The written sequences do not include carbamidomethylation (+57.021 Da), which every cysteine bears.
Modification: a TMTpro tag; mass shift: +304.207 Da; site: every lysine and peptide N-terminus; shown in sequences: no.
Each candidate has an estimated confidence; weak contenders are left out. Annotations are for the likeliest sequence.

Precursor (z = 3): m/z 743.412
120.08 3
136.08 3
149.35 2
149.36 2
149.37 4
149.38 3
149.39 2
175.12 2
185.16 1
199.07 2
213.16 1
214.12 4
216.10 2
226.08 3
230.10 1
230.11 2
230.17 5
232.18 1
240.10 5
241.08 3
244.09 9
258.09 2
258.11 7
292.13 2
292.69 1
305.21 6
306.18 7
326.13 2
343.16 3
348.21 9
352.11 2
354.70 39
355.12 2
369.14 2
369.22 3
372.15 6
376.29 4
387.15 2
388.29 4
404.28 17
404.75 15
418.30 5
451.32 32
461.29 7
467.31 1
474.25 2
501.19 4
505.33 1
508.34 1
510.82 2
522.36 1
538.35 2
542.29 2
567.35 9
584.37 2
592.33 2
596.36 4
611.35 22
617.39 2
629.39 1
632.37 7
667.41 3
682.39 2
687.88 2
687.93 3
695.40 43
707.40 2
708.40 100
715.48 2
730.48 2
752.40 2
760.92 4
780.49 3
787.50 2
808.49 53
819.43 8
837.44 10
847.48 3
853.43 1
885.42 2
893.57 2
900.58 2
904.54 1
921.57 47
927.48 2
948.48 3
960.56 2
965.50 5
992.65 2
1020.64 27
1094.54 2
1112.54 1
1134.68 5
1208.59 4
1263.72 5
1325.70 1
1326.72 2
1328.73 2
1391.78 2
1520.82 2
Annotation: {"y1 +K": 451.32, "y2 +C": 611.35, "y2++": 306.18, "y3 +P": 708.40, "y3++": 354.70, "y4 +E": 837.44, "y5 +Q": 965.50, "y6 +E": 1094.54, "y7 +N": 1208.59, "b1 +V": 404.28, "b2 +Y": 567.35, "b3 +Q": 695.40, "b4 +L": 808.49, "b5 +L": 921.57, "b6 +V": 1020.64, "b7 +N": 1134.68, "b8 +E": 1263.72, "b9 +Q": 1391.78, "b10 +E": 1520.82, "y4-H2O": 819.43, "y5-NH3": 948.48, "y5-H2O++": 474.25, "b5-NH3": 904.54, "a1": 376.29, "a3": 667.41, "a4": 780.49, "a5": 893.57, "a6": 992.65, "internal LV-CO": 185.16, "internal LV": 213.16, "internal VN": 214.12, "internal NE-CO": 216.10, "internal NE-H2O": 226.08, "internal PC-CO": 230.10, "internal EQ-CO": 230.11, "internal EQ-H2O": 240.10, "internal NE": 244.09, "internal PC": 258.09, "internal EQ": 258.11, "internal YQ": 292.13, "internal VNE": 343.16, "internal EQE-H2O": 369.14, "internal NEQ": 372.15, "internal EQE": 387.15, "internal NEQE": 501.19, "imm Y": 136.08, "whole tag": 305.21}
Top hit: VYQLLVNEQEPCK (prob. 0.99)
PTMs: only the fixed ones
Intensity explained: 78%
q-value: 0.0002
Organism: Homo sapiens
Precursor neutral mass: 2227.214 Da
Residues the ladder does not order: none

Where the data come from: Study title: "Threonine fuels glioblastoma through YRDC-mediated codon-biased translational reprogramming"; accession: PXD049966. Source species: Homo sapiens. Sample conditions: strain: GSC456; material: glioblastoma stem cells; health: glioblastoma; fraction: 04. Protease: trypsin. Run on Orbitrap Fusion Lumos, fragmented with HCD.